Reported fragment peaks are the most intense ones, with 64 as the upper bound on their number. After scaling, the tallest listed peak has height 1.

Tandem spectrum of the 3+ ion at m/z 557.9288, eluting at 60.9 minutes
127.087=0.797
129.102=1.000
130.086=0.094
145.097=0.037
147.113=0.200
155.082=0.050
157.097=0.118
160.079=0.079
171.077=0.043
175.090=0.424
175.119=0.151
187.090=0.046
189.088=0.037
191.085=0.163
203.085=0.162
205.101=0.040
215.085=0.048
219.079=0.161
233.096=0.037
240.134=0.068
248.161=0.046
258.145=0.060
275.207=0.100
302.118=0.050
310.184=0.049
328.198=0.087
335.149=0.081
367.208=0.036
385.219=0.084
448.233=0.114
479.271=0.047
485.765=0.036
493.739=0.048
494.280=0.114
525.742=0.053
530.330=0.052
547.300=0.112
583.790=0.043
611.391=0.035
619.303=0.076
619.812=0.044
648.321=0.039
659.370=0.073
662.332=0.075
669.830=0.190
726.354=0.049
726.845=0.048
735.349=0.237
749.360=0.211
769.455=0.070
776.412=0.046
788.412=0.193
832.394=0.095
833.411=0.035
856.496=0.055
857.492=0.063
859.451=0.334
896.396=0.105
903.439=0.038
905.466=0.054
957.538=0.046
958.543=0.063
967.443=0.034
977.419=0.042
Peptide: AMMTANFEKDEEKK (0.99)
Mods: none | Precursor error: +0.1 ppm | Share of listed intensity explained: 39% | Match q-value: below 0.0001 | Protein: Uncharacterized protein (TRIADDRAFT_64073, B3S2F6) | Precursor neutral mass: 1670.765 Da
Peak assignments: y1-H2O = 129.10; y1-NH3 = 130.09; y1 = 147.11; a2 = 175.09; b2 = 203.09; y4-H2O(2+) = 258.15; y2 = 275.21; y9(2+) = 583.79; y10(2+) = 619.30; y5 = 648.32; y11(2+) = 669.83; y12-H2O(2+) = 726.35; y12-NH3(2+) = 726.85; y12(2+) = 735.35; y6 = 776.41; y7 = 905.47
Probably mixed in: M[+15.9949]AM[+15.9949]SDVLC[+57.0215]R (2+), giving y1 = 175.12; b2 = 219.08; y2 = 335.15; y3 = 448.23; y4 = 547.30; y5 = 662.33; y6 = 749.36; y7 = 896.40

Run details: The sample was prepared from Trichoplax sp. H2. Conditions of this sample: material: whole animals. The proteins were cleaved with trypsin. For these measurements the instrument was Q Exactive and fragmentation was done by HCD.